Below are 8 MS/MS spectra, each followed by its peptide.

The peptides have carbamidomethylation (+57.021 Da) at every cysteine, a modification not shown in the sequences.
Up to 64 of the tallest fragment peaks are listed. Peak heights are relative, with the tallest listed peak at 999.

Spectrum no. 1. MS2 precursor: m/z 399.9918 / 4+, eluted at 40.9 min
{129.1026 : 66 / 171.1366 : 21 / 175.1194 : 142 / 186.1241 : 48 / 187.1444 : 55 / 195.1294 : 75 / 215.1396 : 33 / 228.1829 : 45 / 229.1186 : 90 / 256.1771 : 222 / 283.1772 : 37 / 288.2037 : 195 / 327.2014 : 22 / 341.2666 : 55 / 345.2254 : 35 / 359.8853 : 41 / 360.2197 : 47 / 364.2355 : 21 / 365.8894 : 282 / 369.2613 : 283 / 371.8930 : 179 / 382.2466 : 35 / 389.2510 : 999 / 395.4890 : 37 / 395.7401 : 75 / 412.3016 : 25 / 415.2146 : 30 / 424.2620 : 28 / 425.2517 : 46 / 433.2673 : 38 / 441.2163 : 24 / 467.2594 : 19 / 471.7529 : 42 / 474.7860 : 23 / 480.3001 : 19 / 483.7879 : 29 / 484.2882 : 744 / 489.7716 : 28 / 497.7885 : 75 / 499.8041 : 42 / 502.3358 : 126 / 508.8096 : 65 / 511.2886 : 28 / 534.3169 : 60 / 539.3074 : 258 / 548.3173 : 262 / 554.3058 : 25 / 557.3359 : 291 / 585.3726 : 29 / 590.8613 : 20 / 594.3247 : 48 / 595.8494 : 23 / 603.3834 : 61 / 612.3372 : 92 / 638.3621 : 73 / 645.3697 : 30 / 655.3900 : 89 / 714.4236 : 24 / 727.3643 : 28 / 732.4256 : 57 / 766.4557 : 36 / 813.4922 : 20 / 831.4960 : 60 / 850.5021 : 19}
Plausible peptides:
- RVIDPGKVETLTIR | 0.99
Mods: none
Backbone bonds with an ion: 12 of 13
Source protein: Toll-like receptor 2 (TLR2, O60603)
Protein positions: 302-315
Species: Homo sapiens
Order not fixed by the main ion series: R1-V2
Assignments: 175.1194 y1, 288.2037 y2, 389.2510 y3, 195.1294 y3++, 502.3358 y4, 603.3834 y5, 732.4256 y6, 831.4960 y7, 480.3001 y8++, 508.8096 y9++, 557.3359 y10++, 371.8930 y10+++, 256.1771 b2, 369.2613 b3, 484.2882 b4, 638.3621 b6, 766.4557 b7, 433.2673 b8++, 497.7885 b9++, 548.3173 b10++, 186.1241 y3-H2O++, 585.3726 y5-H2O, 813.4922 y7-H2O, 499.8041 y9-H2O++, 467.2594 b4-NH3, 424.2620 b8-H2O++, 539.3074 b10-H2O++, 595.8494 b11-H2O++, 228.1829 a2, 341.2666 a3, 395.4890 p-H2O++++, 187.1444 int. TL-CO, 215.1396 int. TL, 229.1186 int. ID, 283.1772 int. PGK, 382.2466 int. PGKV, 511.2886 int. PGKVE, 612.3372 int. PGKVET

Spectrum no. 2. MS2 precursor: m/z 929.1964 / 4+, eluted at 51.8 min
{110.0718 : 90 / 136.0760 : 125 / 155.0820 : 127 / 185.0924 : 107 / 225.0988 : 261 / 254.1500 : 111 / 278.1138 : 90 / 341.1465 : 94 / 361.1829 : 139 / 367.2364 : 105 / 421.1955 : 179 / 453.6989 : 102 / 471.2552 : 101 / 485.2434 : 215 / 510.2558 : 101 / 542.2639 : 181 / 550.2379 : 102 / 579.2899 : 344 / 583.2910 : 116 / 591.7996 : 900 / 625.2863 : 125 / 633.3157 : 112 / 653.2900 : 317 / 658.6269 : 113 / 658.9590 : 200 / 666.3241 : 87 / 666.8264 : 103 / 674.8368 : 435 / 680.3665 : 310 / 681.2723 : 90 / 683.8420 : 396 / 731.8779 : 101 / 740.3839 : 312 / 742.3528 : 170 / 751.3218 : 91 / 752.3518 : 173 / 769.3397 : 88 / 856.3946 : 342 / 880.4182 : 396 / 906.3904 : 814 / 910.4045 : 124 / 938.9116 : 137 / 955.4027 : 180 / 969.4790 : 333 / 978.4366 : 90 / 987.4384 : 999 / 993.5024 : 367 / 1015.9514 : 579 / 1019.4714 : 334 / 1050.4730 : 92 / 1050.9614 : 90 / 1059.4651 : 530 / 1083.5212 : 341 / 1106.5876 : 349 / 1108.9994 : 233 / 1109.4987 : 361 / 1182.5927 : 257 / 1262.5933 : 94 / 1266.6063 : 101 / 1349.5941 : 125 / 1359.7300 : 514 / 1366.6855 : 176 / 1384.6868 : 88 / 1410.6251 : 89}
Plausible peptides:
- HSPSGIYNINVTTLVSGPPLSDDSGADLPQMEHQH | 0.99
Mods: none
Backbone bonds with an ion: 19 of 34
Source protein: Cyclin-dependent kinase-like 2 (CDKL2, Q92772)
Protein positions: 459-493
Species: Homo sapiens
Order not fixed by the main ion series: H1-S2, P3-I6, P19-D23, S24-D27, P29-Q30, H33-H35
Assignments: 421.1955 y3, 550.2379 y4, 681.2723 y5, 341.1465 y5++, 906.3904 y7, 453.6989 y7++, 1019.4714 y8, 1349.5941 y12, 938.9116 y17++, 987.4384 y18++, 658.6269 y18+++, 1015.9514 y19++, 1059.4651 y20++, 1108.9994 y21++, 225.0988 b2, 579.2899 b6, 742.3528 b7, 856.3946 b8, 969.4790 b9, 485.2434 b9++, 1083.5212 b10, 542.2639 b10++, 1182.5927 b11, 591.7996 b11++, 1384.6868 b13, 978.4366 y18-H2O++, 1050.9614 y20-NH3++, 583.2910 b11-NH3++, 633.3157 b12-H2O++, 1366.6855 b13-H2O, 683.8420 b13-H2O++, 740.3839 b14-H2O++, 155.0820 int. GP, 185.0924 int. SP, 278.1138 int. YN, 510.2558 int. PPLSD, 625.2863 int. PPLSDD, 751.3218 int. PQMEHQ, 110.0718 H immonium, 136.0760 Y immonium, 658.9590 y18+++ iso1, 1109.4987 y21++ iso1

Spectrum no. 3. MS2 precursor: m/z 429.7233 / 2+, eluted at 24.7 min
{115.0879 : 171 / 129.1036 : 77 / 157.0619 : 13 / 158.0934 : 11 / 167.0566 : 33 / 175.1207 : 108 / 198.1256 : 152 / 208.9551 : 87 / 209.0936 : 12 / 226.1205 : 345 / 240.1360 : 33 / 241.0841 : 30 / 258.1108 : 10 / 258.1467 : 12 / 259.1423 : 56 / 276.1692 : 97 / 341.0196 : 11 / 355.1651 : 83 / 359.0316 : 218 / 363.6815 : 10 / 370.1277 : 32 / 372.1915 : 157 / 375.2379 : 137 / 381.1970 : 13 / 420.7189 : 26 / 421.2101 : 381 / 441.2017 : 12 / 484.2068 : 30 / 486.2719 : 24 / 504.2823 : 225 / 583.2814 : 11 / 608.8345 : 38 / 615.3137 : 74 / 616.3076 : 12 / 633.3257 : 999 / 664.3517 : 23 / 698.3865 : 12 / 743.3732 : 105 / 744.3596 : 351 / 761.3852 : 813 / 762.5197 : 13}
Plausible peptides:
- PQEEVTR | 0.99
Mods: none
Backbone bonds with an ion: 6 of 6
Source protein: Zinc finger and SCAN domain-containing protein 2 (ZSCAN2, Q7Z7L9)
Protein positions: 65-71
Species: Homo sapiens
Order not fixed by the main ion series: none
Assignments: 175.1207 y1, 276.1692 y2, 375.2379 y3, 504.2823 y4, 633.3257 y5, 761.3852 y6, 381.1970 y6++, 226.1205 b2, 355.1651 b3, 484.2068 b4, 583.2814 b5, 158.0934 y1-NH3, 259.1423 y2-NH3, 486.2719 y4-H2O, 615.3137 y5-H2O, 743.3732 y6-H2O, 744.3596 y6-NH3, 372.1915 y6-H2O++, 209.0936 b2-NH3, 198.1256 a2, 420.7189 p-H2O++, 421.2101 p-NH3++, 258.1108 int. QE

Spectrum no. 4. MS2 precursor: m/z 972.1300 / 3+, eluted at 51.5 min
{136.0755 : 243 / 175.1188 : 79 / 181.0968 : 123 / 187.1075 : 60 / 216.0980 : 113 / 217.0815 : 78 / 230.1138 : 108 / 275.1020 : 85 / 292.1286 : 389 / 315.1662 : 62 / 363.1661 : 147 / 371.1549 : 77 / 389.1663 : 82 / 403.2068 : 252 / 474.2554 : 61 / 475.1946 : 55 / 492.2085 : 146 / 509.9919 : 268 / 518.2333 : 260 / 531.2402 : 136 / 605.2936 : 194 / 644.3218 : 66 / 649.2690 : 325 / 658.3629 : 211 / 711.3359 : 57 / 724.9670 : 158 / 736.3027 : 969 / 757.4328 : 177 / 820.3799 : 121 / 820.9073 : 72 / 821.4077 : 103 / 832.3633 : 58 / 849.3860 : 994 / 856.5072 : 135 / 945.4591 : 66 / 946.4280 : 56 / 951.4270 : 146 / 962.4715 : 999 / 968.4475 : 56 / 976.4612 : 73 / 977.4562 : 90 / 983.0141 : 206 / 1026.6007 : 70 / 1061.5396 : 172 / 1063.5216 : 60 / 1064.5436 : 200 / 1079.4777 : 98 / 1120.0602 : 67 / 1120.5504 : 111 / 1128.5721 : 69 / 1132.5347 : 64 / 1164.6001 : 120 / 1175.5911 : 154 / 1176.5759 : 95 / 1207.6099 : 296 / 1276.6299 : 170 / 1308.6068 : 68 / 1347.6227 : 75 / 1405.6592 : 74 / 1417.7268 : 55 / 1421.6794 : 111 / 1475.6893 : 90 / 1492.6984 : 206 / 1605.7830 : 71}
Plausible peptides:
- YQAELSQMQTQISETNVILSMDNNR isolated at M+1 | 0.90
Mods: none
Backbone bonds with an ion: 20 of 24
Source protein: Keratin, type II cytoskeletal 1 (KRT1, P04264)
Protein positions: 319-343
Species: Homo sapiens
Order not fixed by the main ion series: Y1-Q2, S6-Q7, T10-Q11
Assignments: 175.1188 y1, 403.2068 y3, 518.2333 y4, 649.2690 y5, 736.3027 y6, 849.3860 y7, 962.4715 y8, 1061.5396 y9, 1175.5911 y10, 1276.6299 y11, 1405.6592 y12, 1492.6984 y13, 1605.7830 y14, 292.1286 b2, 363.1661 b3, 492.2085 b4, 605.2936 b5, 820.3799 b7, 951.4270 b8, 1079.4777 b9, 1308.6068 b11, 1421.6794 b12, 832.3633 y7-NH3, 945.4591 y8-NH3, 1475.6893 y13-NH3, 275.1020 b2-NH3, 216.0980 int. SQ, 217.0815 int. SE, 230.1138 int. QT, 315.1662 int. TNV, 475.1946 int. SQMQ, 136.0755 Y immonium

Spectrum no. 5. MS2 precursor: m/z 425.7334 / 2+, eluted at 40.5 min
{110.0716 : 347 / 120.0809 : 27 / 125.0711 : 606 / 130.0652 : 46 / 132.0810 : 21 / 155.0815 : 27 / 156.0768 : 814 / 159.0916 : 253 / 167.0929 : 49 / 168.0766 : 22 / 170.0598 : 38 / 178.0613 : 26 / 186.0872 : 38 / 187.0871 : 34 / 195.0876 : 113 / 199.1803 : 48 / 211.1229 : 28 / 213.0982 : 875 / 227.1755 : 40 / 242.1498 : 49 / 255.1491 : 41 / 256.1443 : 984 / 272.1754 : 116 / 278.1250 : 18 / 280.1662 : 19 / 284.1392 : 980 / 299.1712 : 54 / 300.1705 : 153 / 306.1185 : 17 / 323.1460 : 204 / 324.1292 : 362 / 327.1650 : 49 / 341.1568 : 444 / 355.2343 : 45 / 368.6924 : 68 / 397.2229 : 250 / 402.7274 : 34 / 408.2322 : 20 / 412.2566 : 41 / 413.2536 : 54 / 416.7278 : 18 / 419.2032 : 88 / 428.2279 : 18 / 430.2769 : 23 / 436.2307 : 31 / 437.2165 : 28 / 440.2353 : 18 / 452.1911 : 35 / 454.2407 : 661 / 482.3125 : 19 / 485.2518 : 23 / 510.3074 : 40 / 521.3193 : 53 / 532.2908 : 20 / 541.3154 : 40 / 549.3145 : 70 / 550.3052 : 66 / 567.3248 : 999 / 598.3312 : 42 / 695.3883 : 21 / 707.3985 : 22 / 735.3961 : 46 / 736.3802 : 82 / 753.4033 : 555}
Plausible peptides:
- PWLLQGH | 0.99
Mods: none
Backbone bonds with an ion: 6 of 6
Order not fixed by the main ion series: none
Assignments: 156.0768 y1, 213.0982 y2, 341.1568 y3, 454.2407 y4, 567.3248 y5, 753.4033 y6, 284.1392 b2, 397.2229 b3, 510.3074 b4, 695.3883 b6, 195.0876 y2-H2O, 323.1460 y3-H2O, 324.1292 y3-NH3, 436.2307 y4-H2O, 437.2165 y4-NH3, 736.3802 y6-NH3, 368.6924 y6-NH3++, 256.1443 a2, 482.3125 a4, 416.7278 p-H2O++, 186.0872 int. QG, 199.1803 int. LL-CO, 227.1755 int. LL, 242.1498 int. LQ, 272.1754 int. WL-CO, 299.1712 int. LQG, 300.1705 int. WL, 355.2343 int. LLQ, 412.2566 int. LLQG, 413.2536 int. WLL, 541.3154 int. WLLQ, 110.0716 H immonium, 159.0916 W immonium

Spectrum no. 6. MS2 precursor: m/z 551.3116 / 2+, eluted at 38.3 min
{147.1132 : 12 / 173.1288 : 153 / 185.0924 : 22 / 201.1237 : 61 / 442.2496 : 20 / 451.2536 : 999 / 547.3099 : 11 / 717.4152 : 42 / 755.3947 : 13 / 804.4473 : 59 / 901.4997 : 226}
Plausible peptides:
- SIPSGLTEAVK | 0.99
Mods: none
Backbone bonds with an ion: 5 of 10
Source protein: Toll-like receptor 2 (TLR2, O60603)
Protein positions: 45-55
Species: Homo sapiens
Order not fixed by the main ion series: S1-I2, G5-L6, T7-V10
Assignments: 147.1132 y1, 547.3099 y5, 717.4152 y7, 804.4473 y8, 901.4997 y9, 451.2536 y9++, 201.1237 b2, 442.2496 y9-H2O++, 173.1288 a2, 185.0924 int. PS

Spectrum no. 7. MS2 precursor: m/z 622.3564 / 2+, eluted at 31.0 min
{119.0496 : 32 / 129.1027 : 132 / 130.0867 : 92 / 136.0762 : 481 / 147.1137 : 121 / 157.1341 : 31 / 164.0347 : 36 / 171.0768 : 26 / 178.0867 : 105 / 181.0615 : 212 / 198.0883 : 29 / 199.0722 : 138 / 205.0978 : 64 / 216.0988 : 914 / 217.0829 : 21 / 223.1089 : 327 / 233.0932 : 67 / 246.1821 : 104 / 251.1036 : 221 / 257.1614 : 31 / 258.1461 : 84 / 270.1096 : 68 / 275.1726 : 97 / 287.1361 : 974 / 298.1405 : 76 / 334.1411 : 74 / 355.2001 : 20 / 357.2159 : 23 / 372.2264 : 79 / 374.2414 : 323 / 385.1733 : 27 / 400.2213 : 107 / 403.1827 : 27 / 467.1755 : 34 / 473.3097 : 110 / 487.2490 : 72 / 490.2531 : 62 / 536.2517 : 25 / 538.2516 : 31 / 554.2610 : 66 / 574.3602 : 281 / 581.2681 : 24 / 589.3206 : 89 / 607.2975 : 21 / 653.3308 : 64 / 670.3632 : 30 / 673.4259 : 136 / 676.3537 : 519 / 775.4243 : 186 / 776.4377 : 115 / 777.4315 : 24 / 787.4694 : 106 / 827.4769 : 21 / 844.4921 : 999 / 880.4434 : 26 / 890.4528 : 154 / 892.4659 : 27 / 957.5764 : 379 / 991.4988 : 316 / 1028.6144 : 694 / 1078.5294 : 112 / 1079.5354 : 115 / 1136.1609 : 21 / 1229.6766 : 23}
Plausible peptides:
- SQALGNVTVVQK | 0.99
Mods: none
Backbone bonds with an ion: 10 of 11
Source protein: ATP-dependent (S)-NAD(P)H-hydrate dehydratase (NAXD, Q8IW45)
Protein positions: 235-246
Species: Homo sapiens
Order not fixed by the main ion series: S1-Q2
Assignments: 147.1137 y1, 275.1726 y2, 374.2414 y3, 473.3097 y4, 574.3602 y5, 673.4259 y6, 787.4694 y7, 844.4921 y8, 957.5764 y9, 1028.6144 y10, 216.0988 b2, 287.1361 b3, 400.2213 b4, 129.1027 y1-H2O, 130.0867 y1-NH3, 257.1614 y2-H2O, 258.1461 y2-NH3, 357.2159 y3-NH3, 198.0883 b2-H2O, 199.0722 b2-NH3, 270.1096 b3-NH3, 554.2610 b6-NH3, 653.3308 b7-NH3, 372.2264 a4

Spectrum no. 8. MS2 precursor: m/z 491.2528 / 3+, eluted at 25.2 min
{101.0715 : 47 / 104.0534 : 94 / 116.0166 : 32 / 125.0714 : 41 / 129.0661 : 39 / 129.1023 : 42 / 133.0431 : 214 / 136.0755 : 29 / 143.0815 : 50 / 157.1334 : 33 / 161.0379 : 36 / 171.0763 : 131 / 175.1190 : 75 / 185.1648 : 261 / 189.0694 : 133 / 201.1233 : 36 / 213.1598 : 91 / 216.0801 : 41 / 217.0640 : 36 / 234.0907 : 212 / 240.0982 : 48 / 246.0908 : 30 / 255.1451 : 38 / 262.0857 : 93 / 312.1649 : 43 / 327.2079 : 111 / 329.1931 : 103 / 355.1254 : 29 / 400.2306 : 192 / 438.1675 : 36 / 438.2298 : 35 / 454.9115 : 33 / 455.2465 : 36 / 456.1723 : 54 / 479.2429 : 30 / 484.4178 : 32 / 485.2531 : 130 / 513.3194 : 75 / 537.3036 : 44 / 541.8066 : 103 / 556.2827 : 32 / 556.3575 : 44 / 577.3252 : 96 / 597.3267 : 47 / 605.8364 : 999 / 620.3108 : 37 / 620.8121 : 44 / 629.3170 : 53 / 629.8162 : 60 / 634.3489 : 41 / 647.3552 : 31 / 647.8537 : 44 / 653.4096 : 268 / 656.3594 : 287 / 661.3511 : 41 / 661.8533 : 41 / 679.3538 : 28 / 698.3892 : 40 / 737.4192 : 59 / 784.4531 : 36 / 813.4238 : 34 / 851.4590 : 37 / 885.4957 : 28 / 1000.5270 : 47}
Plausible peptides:
- CTGALRDGQLAGPR | 0.99
Mods: only the fixed ones
Backbone bonds with an ion: 10 of 13
Source protein: Prolyl hydroxylase EGLN3 (EGLN3, Q9H6Z9)
Protein positions: 52-65
Species: Homo sapiens
Order not fixed by the main ion series: L5-R6, G8-Q9, G12-P13
Assignments: 175.1190 y1, 329.1931 y3, 400.2306 y4, 513.3194 y5, 698.3892 y7, 813.4238 y8, 541.8066 y10++, 577.3252 y11++, 605.8364 y12++, 656.3594 y13++, 262.0857 b2, 255.1451 y2-NH3, 312.1649 y3-NH3, 597.3267 y12-NH3++, 647.3552 y13-H2O++, 133.0431 a1, 234.0907 a2, 485.2531 p-H2O+++, 129.0661 int. GA, 101.0715 Q immonium, 647.8537 y13-H2O++ iso1

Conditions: Sample origin: Homo sapiens. Ion dissociation was performed by HCD.